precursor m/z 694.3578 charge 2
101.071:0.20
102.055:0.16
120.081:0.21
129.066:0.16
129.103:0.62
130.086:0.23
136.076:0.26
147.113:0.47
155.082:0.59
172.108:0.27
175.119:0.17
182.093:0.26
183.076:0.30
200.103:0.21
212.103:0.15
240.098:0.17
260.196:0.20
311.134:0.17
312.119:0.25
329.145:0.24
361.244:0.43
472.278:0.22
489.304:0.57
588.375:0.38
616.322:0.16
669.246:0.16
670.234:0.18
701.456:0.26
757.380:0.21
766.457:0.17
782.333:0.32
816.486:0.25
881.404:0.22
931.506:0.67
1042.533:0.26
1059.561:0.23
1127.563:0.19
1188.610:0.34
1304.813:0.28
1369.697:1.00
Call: QAEQDDLVQTIK - 99%
Mods: none
Molecular formula: C58H98N16O23
Mass error: +1.4 ppm
Bond coverage: 10 of 11
Stretches of unproven order: Q1-A2
Fragment assignments:
y1 147.113
y2 260.196
y3 361.244
y4 489.304
y5 588.375
y6 701.456
y7 816.486
y8 931.506
y9 1059.561
y10 1188.610
b2 200.103
b3 329.145
y1-H2O 129.103
y1-NH3 130.086
y4-NH3 472.278
y9-NH3 1042.533
b2-H2O 182.093
b2-NH3 183.076
b3-H2O 311.134
b3-NH3 312.119
b6-H2O 669.246
b6-NH3 670.234
b7-H2O 782.333
b8-H2O 881.404
a1 101.071
a2 172.108
imm E 102.055

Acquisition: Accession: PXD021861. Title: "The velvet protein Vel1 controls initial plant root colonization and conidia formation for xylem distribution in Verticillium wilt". The sample was prepared from Verticillium dahliae JR2. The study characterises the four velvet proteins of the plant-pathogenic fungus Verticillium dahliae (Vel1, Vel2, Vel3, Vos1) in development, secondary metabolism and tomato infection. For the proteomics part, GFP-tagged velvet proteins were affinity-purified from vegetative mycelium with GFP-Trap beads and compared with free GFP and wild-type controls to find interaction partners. Sample conditions: strain: JR2; material: mycelium; medium: potato dextrose medium; time: 72 h growth; extract: GFP-Trap affinity pull-down. The digesting enzyme was trypsin. The data come from Q Exactive HF. Fragment m/z values are singly charged equivalents where a charge could be assigned, and as recorded otherwise.